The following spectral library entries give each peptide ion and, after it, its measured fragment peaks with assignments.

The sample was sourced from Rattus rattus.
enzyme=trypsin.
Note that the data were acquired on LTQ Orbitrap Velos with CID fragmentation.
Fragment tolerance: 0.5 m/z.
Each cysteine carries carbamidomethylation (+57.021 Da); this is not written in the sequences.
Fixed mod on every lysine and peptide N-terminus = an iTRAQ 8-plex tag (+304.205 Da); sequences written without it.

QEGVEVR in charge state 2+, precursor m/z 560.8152
158.13 6 y1-NH3+
170.06 17
175.10 14 y1+
184.14 20
186.06 100
201.15 10
244.18 71
257.21 10 y2-NH3+
274.25 94 y2+
275.25 10
313.26 21
329.24 14
355.26 15
373.30 13
375.40 8
386.24 22 y3-NH3+
397.21 7
403.26 6 y3+
433.33 35 b1+
502.42 7 y4+
524.27 9
619.36 10 b3+
670.43 7 y6-H2O+
688.44 36 y6+
689.46 10 y6+ isotope
690.57 7
718.46 18 b4+
798.48 13
799.47 24
816.49 74
817.47 25
819.56 6 a5+
846.50 7
847.49 93 b5+
848.49 29 b5+ isotope
902.55 14
946.56 10 b6+
974.63 10
976.57 9
978.56 8
Estimated confidence: 0.98

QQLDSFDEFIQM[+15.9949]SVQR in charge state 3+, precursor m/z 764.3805
303.27 27 y2+
402.31 16 y3+
433.37 28 b1+
489.31 65 y4+
490.31 14 y4+ isotope
561.42 14 b2+
570.00 15 b7++
634.58 58 b8++
636.38 74 y5+
637.34 21 y5+ isotope
674.49 27 b3+
682.49 25
683.43 40
684.46 14
700.46 100
701.45 29
707.81 28 b9++
708.55 20 y11++
721.58 12
789.54 23 b4+
826.88 16
851.65 16
873.46 50
876.55 18 b5+
877.54 52 y7+
878.54 21 y7+ isotope
901.90 98 b12++
902.67 87
936.39 21
937.20 20
986.24 53 b14-H2O++
987.05 16
1023.56 30 b6+
1024.58 27
1267.57 56 b8+
1268.56 32
1414.62 27 b9+
1415.65 19
1527.70 20 b10+
1528.73 16 b10+ isotope
Estimated confidence: 0.99

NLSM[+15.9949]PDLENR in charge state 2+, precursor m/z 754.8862
289.21 4 y2+
419.39 5 b1+
504.39 2 a2+
531.32 15 y4+
532.30 6
601.43 1 b3-H2O+
619.41 2 b3+
622.34 1
630.42 1
638.31 2
639.36 16
640.33 2
684.47 2
702.47 2
703.48 1
714.34 7
715.04 3
719.42 1
723.10 100
723.99 2
726.34 1
766.52 1
826.49 2
913.54 4
914.58 8
915.64 2
977.55 3 y8+
978.56 6 b6+
979.65 3 b6+ isotope
1026.64 2
1027.64 2
1090.60 2
1140.55 5
1141.68 3
1156.64 2
1157.72 1
1203.81 1
1204.61 5
1205.62 2
1220.65 2 b8+
Estimated confidence: 0.99